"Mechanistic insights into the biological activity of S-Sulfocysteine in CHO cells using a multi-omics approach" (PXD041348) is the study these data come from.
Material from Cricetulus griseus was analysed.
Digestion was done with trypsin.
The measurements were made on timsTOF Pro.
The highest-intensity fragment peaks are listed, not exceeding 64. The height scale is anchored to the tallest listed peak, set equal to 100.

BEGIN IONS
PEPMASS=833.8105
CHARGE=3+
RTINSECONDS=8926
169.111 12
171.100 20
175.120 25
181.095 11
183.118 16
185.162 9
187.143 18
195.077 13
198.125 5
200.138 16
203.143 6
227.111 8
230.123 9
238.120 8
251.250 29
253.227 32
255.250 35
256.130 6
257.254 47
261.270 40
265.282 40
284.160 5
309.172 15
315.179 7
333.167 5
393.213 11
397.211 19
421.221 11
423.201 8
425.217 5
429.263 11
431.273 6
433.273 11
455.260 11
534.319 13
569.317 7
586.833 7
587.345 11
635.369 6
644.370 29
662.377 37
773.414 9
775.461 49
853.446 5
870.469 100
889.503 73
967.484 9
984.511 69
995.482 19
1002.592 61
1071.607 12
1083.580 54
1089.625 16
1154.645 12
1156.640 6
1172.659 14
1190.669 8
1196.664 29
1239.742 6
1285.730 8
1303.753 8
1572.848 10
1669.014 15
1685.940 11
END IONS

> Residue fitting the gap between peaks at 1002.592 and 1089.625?
The step is 87.033; serine (S) has residue mass 87.032 and matches it.

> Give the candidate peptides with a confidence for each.
(tmtpro)-QTQLNLSTLLVNPEGPTLTR
Est. probability: 99%

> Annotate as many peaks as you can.
175.120 y(1), 238.120 int(GPT-H2O), 256.130 int(GPT), 433.273 b(1), 534.319 b(2), 587.345 y(5), 644.370 y(6), 662.377 b(3), 773.414 y(7), 775.461 b(4), 853.446 y(8)-NH3, 870.469 y(8), 889.503 b(5), 967.484 y(9)-NH3, 984.511 y(9), 1002.592 b(6), 1071.607 b(7)-H2O, 1083.580 y(10), 1089.625 b(7), 1172.659 b(8)-H2O, 1190.669 b(8), 1196.664 y(11), 1285.730 b(9)-H2O, 1303.753 b(9)